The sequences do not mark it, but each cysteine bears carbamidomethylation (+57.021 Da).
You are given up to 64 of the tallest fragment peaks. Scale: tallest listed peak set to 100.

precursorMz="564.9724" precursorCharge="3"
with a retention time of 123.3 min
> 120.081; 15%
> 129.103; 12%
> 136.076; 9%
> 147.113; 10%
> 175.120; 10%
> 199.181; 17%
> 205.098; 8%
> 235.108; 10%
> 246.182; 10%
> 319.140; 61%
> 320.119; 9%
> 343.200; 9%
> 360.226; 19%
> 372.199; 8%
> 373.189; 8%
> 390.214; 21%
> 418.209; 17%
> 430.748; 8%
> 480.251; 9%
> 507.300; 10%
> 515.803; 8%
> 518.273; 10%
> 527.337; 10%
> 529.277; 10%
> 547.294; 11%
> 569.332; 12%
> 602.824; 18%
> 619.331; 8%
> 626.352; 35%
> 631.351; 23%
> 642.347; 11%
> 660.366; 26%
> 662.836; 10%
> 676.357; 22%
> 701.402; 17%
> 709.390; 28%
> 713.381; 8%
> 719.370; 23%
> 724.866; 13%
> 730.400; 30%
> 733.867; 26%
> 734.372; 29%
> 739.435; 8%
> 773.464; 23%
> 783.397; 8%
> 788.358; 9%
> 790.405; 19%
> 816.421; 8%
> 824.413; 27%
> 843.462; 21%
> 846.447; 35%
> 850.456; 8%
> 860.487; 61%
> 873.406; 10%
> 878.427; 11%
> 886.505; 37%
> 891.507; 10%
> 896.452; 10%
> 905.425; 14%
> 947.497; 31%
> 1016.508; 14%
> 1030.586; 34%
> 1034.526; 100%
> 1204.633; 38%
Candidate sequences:
- IIDFGLSTHFEASKK	99%
Mods: none
Formula: C78H121N19O23
Precursor error: +4.2 ppm
Matched intensity: 35%
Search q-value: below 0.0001
Fragment assignments:
  147.113 y1
  709.390 y6
  846.447 y7
  947.497 y8
  1034.526 y9
  1204.633 y11
  602.824 y11++
  676.357 y12++
  733.867 y13++
  790.405 y14++
  129.103 y1-H2O
  1016.508 y9-H2O
  724.866 y13-H2O++
  199.181 a2
  120.081 imm(F)
  734.372 y13++ 13C

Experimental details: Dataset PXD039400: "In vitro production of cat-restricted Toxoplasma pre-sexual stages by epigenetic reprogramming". Species listed for the study: Homo sapiens and Toxoplasma gondii RH. The study tests whether the transcription factors AP2XII-1 and AP2XI-2 repress merozoite genes in Toxoplasma tachyzoites. Human fibroblasts were infected with an RH strain in which both factors carry auxin-inducible degrons. The cells were treated with indole-3-acetic acid for 24, 32 or 48 h or mock-treated, and whole-proteome changes were measured in three biological replicates per condition. The sample: strain: RH AP2XII-1 mAID / AP2XI-2 mAID; material: infected human foreskin fibroblast cells; genotype: AP2XII-1 and AP2XI-2 conditional double knockdown (auxin-inducible degron); treatment: indole-3-acetic acid (AP2 depletion); time: 48 h; medium: DMEM with 10% fetal bovine serum. Peptides were generated by digestion with trypsin. Mass spectrometer: Q Exactive HF.